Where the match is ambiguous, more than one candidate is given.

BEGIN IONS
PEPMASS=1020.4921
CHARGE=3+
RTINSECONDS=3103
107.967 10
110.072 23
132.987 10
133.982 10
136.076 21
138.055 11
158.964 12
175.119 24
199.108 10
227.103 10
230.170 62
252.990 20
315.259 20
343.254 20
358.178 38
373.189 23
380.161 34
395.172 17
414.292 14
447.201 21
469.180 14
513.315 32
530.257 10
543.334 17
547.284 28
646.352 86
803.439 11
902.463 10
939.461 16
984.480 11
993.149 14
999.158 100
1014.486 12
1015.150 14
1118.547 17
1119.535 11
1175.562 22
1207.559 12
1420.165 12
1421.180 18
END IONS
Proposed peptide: (+229.16)-LAETEETDK(+229.16)SETM(+15.99)ETEDVPTSSR
Probability: 90%
Mods: a TMT 6/10/11-plex tag on the N-terminus, a TMT 6/10/11-plex tag on K9 and oxidation on M13
Elemental formula: C119[13C]8H209N29[15N]2O53S
Calculated mass: 3058.4542 Da
Share of listed intensity explained: 49%
Bonds covered: 8 of 22
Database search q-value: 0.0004
From protein: Transferrin receptor protein 1 (Tfrc, Q62351)
Location: 101-123
Neutral mass: 3058.454 Da
Order not shown by the fragments: T4-E6, T7-D8, K9-D17, P19-S22
Fragment annotation:
| m/z | ion |
|---|---|
| 175.119 | y1 |
| 230.170 | intact tag |
| 315.259 | a1 |
| 343.254 | b1 |
| 414.292 | b2 |
| 530.257 | y5-NH3 |
| 543.334 | b3 |
| 547.284 | y5 |
| 646.352 | y6 |
| 902.463 | b6 |
| 999.158 | parent-CH4SO³⁺ |
| 1014.486 | parent-H2O³⁺ |
| 1118.547 | b8 |
| 1207.559 | b17²⁺ |

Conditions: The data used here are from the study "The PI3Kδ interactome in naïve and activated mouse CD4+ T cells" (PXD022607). Sample organism: Mus musculus. Sample conditions: material: CD4+ T cell blasts; extract: streptavidin affinity purification; mixed: p110δ-AviTag vs control pull-down, unstimulated vs TCR-stimulated. The protease here was trypsin. Fragment spectra were generated by HCD and measured on Q Exactive Plus.